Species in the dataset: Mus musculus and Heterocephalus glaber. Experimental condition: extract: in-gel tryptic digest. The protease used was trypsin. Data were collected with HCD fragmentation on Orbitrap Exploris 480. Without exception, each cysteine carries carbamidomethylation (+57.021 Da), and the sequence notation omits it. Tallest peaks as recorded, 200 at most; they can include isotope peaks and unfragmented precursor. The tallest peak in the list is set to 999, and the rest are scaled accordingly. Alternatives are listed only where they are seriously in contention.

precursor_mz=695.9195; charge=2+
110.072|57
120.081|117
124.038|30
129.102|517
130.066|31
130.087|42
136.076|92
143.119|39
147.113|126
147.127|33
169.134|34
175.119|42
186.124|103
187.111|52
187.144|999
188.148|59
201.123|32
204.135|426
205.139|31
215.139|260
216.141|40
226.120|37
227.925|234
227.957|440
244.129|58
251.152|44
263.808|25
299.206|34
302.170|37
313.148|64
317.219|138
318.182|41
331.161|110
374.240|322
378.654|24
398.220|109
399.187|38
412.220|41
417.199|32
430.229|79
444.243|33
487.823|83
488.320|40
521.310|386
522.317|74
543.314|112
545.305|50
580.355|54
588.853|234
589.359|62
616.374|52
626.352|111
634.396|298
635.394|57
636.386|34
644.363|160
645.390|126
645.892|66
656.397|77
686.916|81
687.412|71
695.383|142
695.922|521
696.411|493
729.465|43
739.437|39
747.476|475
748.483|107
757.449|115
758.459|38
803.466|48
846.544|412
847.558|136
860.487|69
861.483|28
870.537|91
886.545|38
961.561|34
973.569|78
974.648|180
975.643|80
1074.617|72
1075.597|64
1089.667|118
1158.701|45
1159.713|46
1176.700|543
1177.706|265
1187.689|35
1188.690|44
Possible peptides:
* TLSDKVLLFGLGK - almost certain
Theoretical neutral mass: 1389.8232 Da
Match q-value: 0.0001
Residues the ladder does not order: none
Peak labels:
m/z 120.081: imm F
m/z 129.102: y1-H2O
m/z 130.087: y1-NH3
m/z 147.113: y1
m/z 186.124: y2-H2O
m/z 187.111: y2-NH3
m/z 187.144: a2
m/z 188.148: a2 13C
m/z 201.123: internal LS
m/z 204.135: y2
m/z 205.139: y2 13C
m/z 215.139: b2
m/z 216.141: b2 13C
m/z 244.129: internal DK
m/z 299.206: y3-H2O
m/z 302.170: b3
m/z 313.148: internal SDK-H2O
m/z 317.219: y3
m/z 318.182: internal LFG
m/z 331.161: internal SDK
m/z 374.240: y4
m/z 399.187: b4-H2O
m/z 417.199: b4
m/z 430.229: internal SDKV
m/z 444.243: internal LSDK
m/z 487.823: y9++
m/z 488.320: y9++ 13C
m/z 521.310: y5
m/z 522.317: y5 13C
m/z 588.853: y11++
m/z 589.359: y11++ 13C
m/z 626.352: b6-H2O
m/z 634.396: y6
m/z 635.394: y6 13C
m/z 636.386: y12-H2O++
m/z 644.363: b6
m/z 645.390: y12++
m/z 645.892: y12++ 13C
m/z 686.916: p-H2O++
m/z 687.412: p-H2O++ 13C
m/z 695.922: p++
m/z 739.437: b7-H2O
m/z 747.476: y7
m/z 748.483: y7 13C
m/z 757.449: b7
m/z 758.459: b7 13C
m/z 846.544: y8
m/z 870.537: b8
m/z 974.648: y9
m/z 975.643: y9 13C
m/z 1074.617: b10
m/z 1089.667: y10
m/z 1158.701: y11-H2O
m/z 1159.713: y11-H2O 13C
m/z 1176.700: y11
m/z 1177.706: y11 13C